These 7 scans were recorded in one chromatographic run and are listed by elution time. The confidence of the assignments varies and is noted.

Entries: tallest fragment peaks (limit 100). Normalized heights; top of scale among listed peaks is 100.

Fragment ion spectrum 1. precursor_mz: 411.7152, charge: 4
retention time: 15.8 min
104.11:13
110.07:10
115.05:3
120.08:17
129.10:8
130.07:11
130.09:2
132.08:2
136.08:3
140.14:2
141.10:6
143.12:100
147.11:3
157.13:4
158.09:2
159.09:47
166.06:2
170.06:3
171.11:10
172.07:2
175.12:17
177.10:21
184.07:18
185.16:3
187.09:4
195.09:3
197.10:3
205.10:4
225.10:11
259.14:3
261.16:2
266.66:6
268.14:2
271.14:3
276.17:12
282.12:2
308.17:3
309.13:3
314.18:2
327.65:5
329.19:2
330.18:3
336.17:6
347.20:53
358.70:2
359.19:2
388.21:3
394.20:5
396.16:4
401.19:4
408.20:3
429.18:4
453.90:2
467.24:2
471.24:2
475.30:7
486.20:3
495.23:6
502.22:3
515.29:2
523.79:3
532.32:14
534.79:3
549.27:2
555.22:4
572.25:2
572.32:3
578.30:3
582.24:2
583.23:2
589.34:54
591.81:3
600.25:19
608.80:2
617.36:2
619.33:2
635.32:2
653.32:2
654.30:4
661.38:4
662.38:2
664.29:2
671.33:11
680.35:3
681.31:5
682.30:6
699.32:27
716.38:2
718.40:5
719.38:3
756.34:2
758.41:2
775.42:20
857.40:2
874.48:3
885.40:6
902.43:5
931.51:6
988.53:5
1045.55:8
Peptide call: GIGFSHGNVWK[GG]ATR
Chance of being right: 99%
Theoretical neutral mass: 1642.8328 Da; Precursor neutral mass: 1642.832 Da; Order taken from the database: G1-I2, G3-F4
Interpreted peaks: imm. H at 110.07, imm. F at 120.08, a2 at 143.12, y1-NH3 at 158.09, imm. W at 159.09, b2 at 171.11, internal GN at 172.07, y1 at 175.12, internal GF-CO at 177.10, internal HG at 195.09, internal SH-CO at 197.10, internal GF at 205.10, internal SH at 225.10, y2-NH3 at 259.14, internal GNV at 271.14, y2 at 276.17, internal SHG at 282.12, internal HGN at 309.13, internal K[GG]A at 314.18, y3-H2O at 329.19, y7³⁺ at 330.18, y3 at 347.20, y5²⁺ at 388.21, internal SHGN at 396.16, internal HGNV at 408.20, internal GFSH at 429.18, y4-NH3 at 572.32, y4 at 589.34, y9²⁺ at 591.81, y10²⁺ at 635.32, y5 at 775.42, y6 at 874.48, y7 at 988.53, y8 at 1045.55

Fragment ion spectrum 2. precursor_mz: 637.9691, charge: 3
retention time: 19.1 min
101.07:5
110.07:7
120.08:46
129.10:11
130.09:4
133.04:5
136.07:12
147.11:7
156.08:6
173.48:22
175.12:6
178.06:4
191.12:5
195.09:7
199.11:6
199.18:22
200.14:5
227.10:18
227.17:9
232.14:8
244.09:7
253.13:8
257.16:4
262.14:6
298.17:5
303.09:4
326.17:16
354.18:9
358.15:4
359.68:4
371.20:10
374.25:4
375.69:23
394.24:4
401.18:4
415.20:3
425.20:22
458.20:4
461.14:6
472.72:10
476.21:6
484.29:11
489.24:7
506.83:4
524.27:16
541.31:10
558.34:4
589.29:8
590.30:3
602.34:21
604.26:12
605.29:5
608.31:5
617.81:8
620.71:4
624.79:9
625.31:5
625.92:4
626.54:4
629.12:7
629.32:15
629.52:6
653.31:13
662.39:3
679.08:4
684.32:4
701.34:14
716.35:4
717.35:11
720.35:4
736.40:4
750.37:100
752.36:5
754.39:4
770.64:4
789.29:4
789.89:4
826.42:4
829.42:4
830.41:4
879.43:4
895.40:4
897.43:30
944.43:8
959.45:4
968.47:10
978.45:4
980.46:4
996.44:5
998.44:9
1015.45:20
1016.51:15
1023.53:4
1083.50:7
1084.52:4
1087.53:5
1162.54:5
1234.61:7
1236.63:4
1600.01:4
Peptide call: K[GG]QLGC[Carbamidomethyl]QDAFPEVYDK
Chance of being right: 99%
Theoretical neutral mass: 1910.8833 Da; Protein's organism: Mus musculus; Precursor neutral mass: 1910.885 Da; Order taken from the database: K1-Q2
Interpreted peaks: imm. Q at 101.07, imm. F at 120.08, y1-H2O at 129.10, y1-NH3 at 130.09, imm. C(cam) at 133.04, imm. Y at 136.07, y1 at 147.11, internal PE-CO at 199.11, internal PE at 227.10, internal QD at 244.09, y2 at 262.14, internal PEV at 326.17, b2-NH3 at 354.18, b2 at 371.20, y6²⁺ at 375.69, b6²⁺ at 415.20, y3 at 425.20, internal GC[Carbamidomethyl]QD at 461.14, b7²⁺ at 472.72, b3 at 484.29, internal PEVY at 489.24, y4 at 524.27, b4 at 541.31, internal PEVYD at 604.26, y5 at 653.31, b5 at 701.34, y6 at 750.37, y7-H2O at 879.43, y7 at 897.43, b7 at 944.43, y8 at 968.47, b8-NH3 at 998.44, b8 at 1015.45, y9 at 1083.50, b9 at 1162.54

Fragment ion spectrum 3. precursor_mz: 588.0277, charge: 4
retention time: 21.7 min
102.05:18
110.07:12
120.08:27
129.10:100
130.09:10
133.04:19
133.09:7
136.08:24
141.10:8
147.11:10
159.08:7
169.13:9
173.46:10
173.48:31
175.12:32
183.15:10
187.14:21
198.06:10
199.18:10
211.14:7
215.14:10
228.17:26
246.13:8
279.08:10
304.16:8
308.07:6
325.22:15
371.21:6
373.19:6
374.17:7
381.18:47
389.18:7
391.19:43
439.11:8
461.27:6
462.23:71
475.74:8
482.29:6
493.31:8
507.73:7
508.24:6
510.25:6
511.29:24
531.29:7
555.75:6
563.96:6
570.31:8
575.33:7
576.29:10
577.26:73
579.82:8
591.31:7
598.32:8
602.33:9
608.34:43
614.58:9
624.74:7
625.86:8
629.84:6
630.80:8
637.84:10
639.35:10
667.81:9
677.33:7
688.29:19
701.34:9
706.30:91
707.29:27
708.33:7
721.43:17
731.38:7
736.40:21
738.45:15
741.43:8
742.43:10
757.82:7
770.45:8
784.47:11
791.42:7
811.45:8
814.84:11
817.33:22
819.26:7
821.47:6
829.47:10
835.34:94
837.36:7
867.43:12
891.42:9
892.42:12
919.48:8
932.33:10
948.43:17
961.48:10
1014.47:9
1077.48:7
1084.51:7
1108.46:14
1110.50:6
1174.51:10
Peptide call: KVPPADLK[GG]M[Oxidation]MC[Carbamidomethyl]LEEDASER
Chance of being right: 60%
Not ruled out: KVPPADLK[GG]MM[Oxidation]C[Carbamidomethyl]LEEDASER [40%]
The doubt is over which residue is modified.
Protein's organism: Mus musculus; Precursor neutral mass: 2348.082 Da
Interpreted peaks (first sequence): imm. E at 102.05, imm. C(cam) at 133.04, internal AS at 159.08, y1 at 175.12, b2-NH3 at 211.14, b2 at 228.17, internal M[Oxidation]M at 279.08, y2 at 304.16, b3 at 325.22, y3-NH3 at 374.17, internal PPAD at 381.18, y3 at 391.19, internal M[Oxidation]MC[Carbamidomethyl] at 439.11, y4 at 462.23, b8²⁺ at 482.29, b5 at 493.31, y5 at 577.26, b6-NH3 at 591.31, b6 at 608.34, y6-H2O at 688.29, b11²⁺ at 701.34, y6 at 706.30, b7 at 721.43, internal PPADLK[GG] at 736.40, y12²⁺ at 814.84, y7-H2O at 817.33, y7 at 835.34, y8 at 948.43, b17-H2O²⁺ at 1014.47, y9 at 1108.46

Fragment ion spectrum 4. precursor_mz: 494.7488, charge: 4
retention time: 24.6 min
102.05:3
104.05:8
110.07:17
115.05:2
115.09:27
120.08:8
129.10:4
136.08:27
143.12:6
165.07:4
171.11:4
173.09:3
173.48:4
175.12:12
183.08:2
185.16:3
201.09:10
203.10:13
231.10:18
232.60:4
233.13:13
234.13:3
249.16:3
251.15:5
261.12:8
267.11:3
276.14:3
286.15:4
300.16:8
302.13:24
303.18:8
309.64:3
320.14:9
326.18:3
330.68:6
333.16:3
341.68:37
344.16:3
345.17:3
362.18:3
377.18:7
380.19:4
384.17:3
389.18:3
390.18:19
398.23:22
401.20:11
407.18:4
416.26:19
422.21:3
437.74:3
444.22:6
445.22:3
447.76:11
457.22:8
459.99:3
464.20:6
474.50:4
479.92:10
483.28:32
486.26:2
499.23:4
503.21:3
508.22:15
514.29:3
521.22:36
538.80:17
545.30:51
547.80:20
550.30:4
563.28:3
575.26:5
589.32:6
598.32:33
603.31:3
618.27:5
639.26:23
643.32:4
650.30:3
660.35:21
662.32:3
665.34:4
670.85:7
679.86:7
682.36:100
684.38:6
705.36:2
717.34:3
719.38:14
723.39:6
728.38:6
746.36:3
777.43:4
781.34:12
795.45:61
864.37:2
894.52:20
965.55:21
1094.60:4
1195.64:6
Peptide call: M[Oxidation]K[GG]MPYTEAVIHEIQR
Chance of being right: 98%
Theoretical neutral mass: 1974.9656 Da; Precursor neutral mass: 1974.966 Da; Order taken from the database: M1-K2
Interpreted peaks: imm. E at 102.05, imm. M at 104.05, imm. H at 110.07, imm. Y at 136.08, internal AV-CO at 143.12, internal AV at 171.11, internal EA-CO at 173.09, y1 at 175.12, internal EA-H2O at 183.08, internal EA at 201.09, internal TE-CO at 203.10, internal TE at 231.10, internal IH at 251.15, internal HE at 267.11, y2-NH3 at 286.15, internal EAV at 300.16, internal TEA at 302.13, y2 at 303.18, b4²⁺ at 309.64, b2-CH4SO at 326.18, y5²⁺ at 341.68, internal IHE at 380.19, b2 at 390.18, y6²⁺ at 398.23, internal TEAV at 401.20, y3 at 416.26, y7²⁺ at 447.76, b3-CH4SO at 457.22, y8²⁺ at 483.28, b3-H2O at 503.21, b3 at 521.22, y9-H2O²⁺ at 538.80, y4 at 545.30, y9²⁺ at 547.80, y10-H2O²⁺ at 589.32, y10²⁺ at 598.32, b4 at 618.27, y5-NH3 at 665.34, y11-H2O²⁺ at 670.85, y11²⁺ at 679.86, y5 at 682.36, b5-CH4SO at 717.34, y12-H2O²⁺ at 719.38, y12²⁺ at 728.38, y6-H2O at 777.43, b5 at 781.34, y6 at 795.45, b6-H2O at 864.37, y7 at 894.52, y8 at 965.55, y9 at 1094.60, y10 at 1195.64

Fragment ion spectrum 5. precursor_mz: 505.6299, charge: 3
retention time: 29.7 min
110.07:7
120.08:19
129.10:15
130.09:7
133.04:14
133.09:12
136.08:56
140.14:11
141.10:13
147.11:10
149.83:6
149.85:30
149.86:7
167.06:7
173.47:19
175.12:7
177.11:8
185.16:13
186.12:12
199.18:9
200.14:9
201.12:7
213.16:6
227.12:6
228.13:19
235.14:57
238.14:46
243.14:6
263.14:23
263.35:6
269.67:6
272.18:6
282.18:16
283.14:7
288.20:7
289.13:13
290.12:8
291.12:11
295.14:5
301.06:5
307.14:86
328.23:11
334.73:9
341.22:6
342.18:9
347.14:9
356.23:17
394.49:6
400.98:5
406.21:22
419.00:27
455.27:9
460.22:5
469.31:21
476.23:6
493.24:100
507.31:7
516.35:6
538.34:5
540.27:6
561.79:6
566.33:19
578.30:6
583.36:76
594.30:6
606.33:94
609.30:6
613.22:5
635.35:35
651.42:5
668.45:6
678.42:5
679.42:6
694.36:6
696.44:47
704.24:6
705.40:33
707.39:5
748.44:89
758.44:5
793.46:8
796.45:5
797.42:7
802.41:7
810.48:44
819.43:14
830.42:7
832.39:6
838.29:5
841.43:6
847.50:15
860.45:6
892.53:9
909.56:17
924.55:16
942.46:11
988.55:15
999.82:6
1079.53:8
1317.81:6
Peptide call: K[GG]LININVLSVC[Carbamidomethyl]K
Chance of being right: 99%
Theoretical neutral mass: 1513.8650 Da; Protein's organism: Mus musculus; Precursor neutral mass: 1513.868 Da; Order taken from the database: K1-L2
Interpreted peaks: y1-H2O at 129.10, y1-NH3 at 130.09, imm. C(cam) at 133.04, y1 at 147.11, internal VL-CO at 185.16, internal IN-CO at 200.14, internal LS at 201.12, internal VL at 213.16, internal IN at 228.13, y2-H2O at 289.13, y2-NH3 at 290.12, y2 at 307.14, a2 at 328.23, internal LIN at 341.22, internal NIN at 342.18, internal SVC[Carbamidomethyl] at 347.14, b2 at 356.23, y3 at 406.21, b7²⁺ at 455.27, internal LSVC[Carbamidomethyl] at 460.22, b3 at 469.31, y4 at 493.24, b4-NH3 at 566.33, b4 at 583.36, y5 at 606.33, a5 at 668.45, b5-H2O at 678.42, b5-NH3 at 679.42, b5 at 696.44, y6 at 705.40, b6-NH3 at 793.46, y7-NH3 at 802.41, b6 at 810.48, y7 at 819.43, b7-NH3 at 892.53, b7 at 909.56

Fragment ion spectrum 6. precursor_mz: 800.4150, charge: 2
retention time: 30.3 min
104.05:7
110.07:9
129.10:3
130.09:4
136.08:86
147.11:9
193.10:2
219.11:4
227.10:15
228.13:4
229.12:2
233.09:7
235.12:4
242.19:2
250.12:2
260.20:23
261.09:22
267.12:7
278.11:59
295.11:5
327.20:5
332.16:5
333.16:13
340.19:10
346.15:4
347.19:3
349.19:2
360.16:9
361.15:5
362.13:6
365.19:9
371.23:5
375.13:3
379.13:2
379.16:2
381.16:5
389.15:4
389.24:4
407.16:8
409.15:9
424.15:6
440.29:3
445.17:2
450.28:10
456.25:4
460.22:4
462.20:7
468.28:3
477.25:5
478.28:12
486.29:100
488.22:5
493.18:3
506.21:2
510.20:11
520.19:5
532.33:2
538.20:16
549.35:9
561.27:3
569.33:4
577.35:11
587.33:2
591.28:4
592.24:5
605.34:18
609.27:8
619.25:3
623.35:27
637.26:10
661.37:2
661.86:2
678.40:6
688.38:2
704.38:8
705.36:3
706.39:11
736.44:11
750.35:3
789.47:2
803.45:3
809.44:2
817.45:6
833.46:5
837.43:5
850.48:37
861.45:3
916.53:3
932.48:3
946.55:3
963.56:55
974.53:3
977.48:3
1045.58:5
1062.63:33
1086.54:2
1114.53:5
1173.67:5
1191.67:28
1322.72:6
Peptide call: GGYMEVINLHPEIK
Chance of being right: 99%
Theoretical neutral mass: 1598.8127 Da; Protein's organism: Mus musculus; Precursor neutral mass: 1598.815 Da; Order taken from the database: G1-Y3
Interpreted peaks: imm. M at 104.05, imm. H at 110.07, y1-H2O at 129.10, y1-NH3 at 130.09, imm. Y at 136.08, y1 at 147.11, internal PE at 227.10, internal IN at 228.13, internal EV at 229.12, internal ME-CO at 233.09, internal HP at 235.12, y2-H2O at 242.19, a3 at 250.12, y2 at 260.20, internal ME at 261.09, internal YM-CO at 267.12, b3 at 278.11, internal YM at 295.11, internal VIN at 327.20, internal PEI at 340.19, internal MEV at 360.16, internal NLH at 365.19, y3-H2O at 371.23, a4 at 381.16, y3 at 389.24, b4 at 409.15, internal YME at 424.15, internal VINL at 440.29, internal EVIN at 456.25, y4-H2O at 468.28, internal LHPE at 477.25, y4 at 486.29, a5 at 510.20, b5-H2O at 520.19, b5 at 538.20, y5-H2O at 605.34, a6 at 609.27, b6-H2O at 619.25, y5 at 623.35, b6 at 637.26, y11²⁺ at 661.86, y6 at 736.44, b7 at 750.35, y7-NH3 at 833.46, y7 at 850.48, y8 at 963.56, b9 at 977.48, y9 at 1062.63, a10 at 1086.54, b10 at 1114.53, y10-H2O at 1173.67, y10 at 1191.67, y11 at 1322.72

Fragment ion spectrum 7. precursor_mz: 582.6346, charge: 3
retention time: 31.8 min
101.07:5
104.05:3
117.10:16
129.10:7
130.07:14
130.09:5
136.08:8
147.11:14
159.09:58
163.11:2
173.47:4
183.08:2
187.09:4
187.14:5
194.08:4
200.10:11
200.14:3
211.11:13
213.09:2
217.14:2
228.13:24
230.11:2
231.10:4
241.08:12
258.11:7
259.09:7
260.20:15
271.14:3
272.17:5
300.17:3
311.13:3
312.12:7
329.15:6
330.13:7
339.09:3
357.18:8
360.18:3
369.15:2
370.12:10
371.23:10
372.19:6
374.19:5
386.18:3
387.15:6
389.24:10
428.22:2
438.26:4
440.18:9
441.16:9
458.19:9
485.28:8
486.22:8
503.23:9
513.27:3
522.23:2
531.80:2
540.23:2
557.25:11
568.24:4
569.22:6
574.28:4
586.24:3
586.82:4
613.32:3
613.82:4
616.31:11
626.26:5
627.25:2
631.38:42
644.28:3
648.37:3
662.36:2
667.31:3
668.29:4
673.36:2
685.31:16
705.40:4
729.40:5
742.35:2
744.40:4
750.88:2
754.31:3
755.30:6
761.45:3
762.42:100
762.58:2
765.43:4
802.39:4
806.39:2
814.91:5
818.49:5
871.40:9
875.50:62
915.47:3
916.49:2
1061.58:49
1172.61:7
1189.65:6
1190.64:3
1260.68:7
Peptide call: VQEEAQWLMK[GG]ELK
Chance of being right: 99%
Theoretical neutral mass: 1744.8818 Da; Precursor neutral mass: 1744.882 Da; Order taken from the database: V1-Q2
Interpreted peaks: imm. Q at 101.07, imm. M at 104.05, y1-H2O at 129.10, y1-NH3 at 130.09, y1 at 147.11, imm. W at 159.09, internal AQ at 200.10, a2 at 200.14, b2-NH3 at 211.11, b2 at 228.13, internal QE-CO at 230.11, internal EE-CO at 231.10, internal EE-H2O at 241.08, internal QE at 258.11, internal EE at 259.09, y2 at 260.20, internal WL-CO at 272.17, internal WL at 300.17, internal EAQ-H2O at 311.13, internal EEA-H2O at 312.12, internal EAQ at 329.15, internal EEA at 330.13, b3 at 357.18, y3-H2O at 371.23, internal K[GG]E at 372.19, internal MK[GG] at 374.19, internal AQW at 386.18, internal QEE at 387.15, y3 at 389.24, y6²⁺ at 438.26, internal QEEA at 458.19, internal K[GG]EL at 485.28, b4 at 486.22, internal MK[GG]E at 503.23, b5-NH3 at 540.23, b5 at 557.25, internal LMK[GG]E at 616.31, y4 at 631.38, b6-H2O at 667.31, b6-NH3 at 668.29, b6 at 685.31, y11-H2O²⁺ at 750.88, y5 at 762.42, y12-H2O²⁺ at 814.91, b7 at 871.40, y6 at 875.50, y7 at 1061.58, y8-NH3 at 1172.61, y8 at 1189.65, y9 at 1260.68

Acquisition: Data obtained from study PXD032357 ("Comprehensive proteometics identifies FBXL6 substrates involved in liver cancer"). This sample is of Mus musculus origin. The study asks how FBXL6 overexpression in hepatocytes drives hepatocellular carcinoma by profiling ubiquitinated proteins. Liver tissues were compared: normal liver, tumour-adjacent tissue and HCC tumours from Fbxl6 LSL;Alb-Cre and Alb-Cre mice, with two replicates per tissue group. Digestion: trypsin. The instrument in this experiment was Orbitrap Fusion; ions were fragmented by HCD.